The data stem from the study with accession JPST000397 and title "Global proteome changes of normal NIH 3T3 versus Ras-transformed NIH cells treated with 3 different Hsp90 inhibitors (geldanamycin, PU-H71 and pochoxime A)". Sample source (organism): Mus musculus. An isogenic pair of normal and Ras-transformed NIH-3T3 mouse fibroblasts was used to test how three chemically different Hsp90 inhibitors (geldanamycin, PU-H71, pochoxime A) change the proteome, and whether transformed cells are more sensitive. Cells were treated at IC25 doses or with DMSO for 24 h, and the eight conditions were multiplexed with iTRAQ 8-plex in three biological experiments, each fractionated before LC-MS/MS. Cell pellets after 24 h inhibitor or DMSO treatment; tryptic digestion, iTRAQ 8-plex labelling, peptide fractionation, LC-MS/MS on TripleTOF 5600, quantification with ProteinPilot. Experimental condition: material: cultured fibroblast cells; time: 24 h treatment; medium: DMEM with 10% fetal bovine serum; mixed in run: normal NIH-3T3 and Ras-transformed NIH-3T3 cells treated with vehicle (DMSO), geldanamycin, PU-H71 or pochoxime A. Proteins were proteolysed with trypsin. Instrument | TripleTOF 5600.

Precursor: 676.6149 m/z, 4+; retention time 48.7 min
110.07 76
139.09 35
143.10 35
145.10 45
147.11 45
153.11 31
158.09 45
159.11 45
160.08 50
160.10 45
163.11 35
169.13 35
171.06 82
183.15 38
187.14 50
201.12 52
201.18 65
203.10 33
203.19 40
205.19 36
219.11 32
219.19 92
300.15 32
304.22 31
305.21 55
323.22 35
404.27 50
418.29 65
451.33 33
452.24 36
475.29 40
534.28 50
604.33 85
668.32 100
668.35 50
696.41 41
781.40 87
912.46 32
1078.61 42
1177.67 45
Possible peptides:
1) [iTRAQ8plex]-M[Oxidation]TDIMTEGITIVEDINK[iTRAQ8plex]R 90%
Calculated mass: 2702.4444 Da | Share of listed intensity explained: 24% | Bonds covered: 8 of 17 | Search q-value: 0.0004 | From protein: Syntaxin-binding protein 1 (Stxbp1, O08599) | Location: 47-64 | Residues the ladder does not order: T2-D3, T6-I9, T10-I11, D14-R18
Labelled peaks: b3 at 668.32, b4 at 781.40, intact tag at 305.21, y7 at 1177.67, y6 at 1078.61, y9(2+) at 696.41, y5(2+) at 475.29, b1 at 452.24, b5 at 912.46